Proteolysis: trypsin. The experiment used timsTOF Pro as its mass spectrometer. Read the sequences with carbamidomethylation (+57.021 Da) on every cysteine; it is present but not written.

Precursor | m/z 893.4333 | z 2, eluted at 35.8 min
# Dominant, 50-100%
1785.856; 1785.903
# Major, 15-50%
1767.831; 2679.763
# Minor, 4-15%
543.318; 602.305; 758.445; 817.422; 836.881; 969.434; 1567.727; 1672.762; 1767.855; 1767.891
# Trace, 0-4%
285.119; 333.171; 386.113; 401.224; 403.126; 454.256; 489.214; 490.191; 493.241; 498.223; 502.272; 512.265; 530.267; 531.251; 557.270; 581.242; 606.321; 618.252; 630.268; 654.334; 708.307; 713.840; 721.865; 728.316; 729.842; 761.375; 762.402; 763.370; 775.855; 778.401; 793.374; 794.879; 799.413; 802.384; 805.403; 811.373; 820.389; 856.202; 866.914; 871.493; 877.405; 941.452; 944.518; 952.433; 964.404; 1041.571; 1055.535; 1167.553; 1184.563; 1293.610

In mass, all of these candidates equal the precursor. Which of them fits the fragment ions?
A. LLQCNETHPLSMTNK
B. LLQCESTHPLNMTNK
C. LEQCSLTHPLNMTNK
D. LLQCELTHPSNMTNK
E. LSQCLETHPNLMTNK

Answer: E

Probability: 0.99
Assignments: 489.214 (b4), 493.241 (y4), 602.305 (b5), 606.321 (y5), 763.370 (b13++), 793.374 (y13++), 799.413 (y7-H2O), 811.373 (b14-H2O++), 817.422 (y7), 820.389 (b14++), 836.881 (y14++), 941.452 (a8), 952.433 (b8-NH3), 969.434 (b8), 1055.535 (y9), 1167.553 (y10-NH3), 1184.563 (y10), 1293.610 (b11), 1567.727 (y13-H2O), 1672.762 (y14), 1785.856 (prec)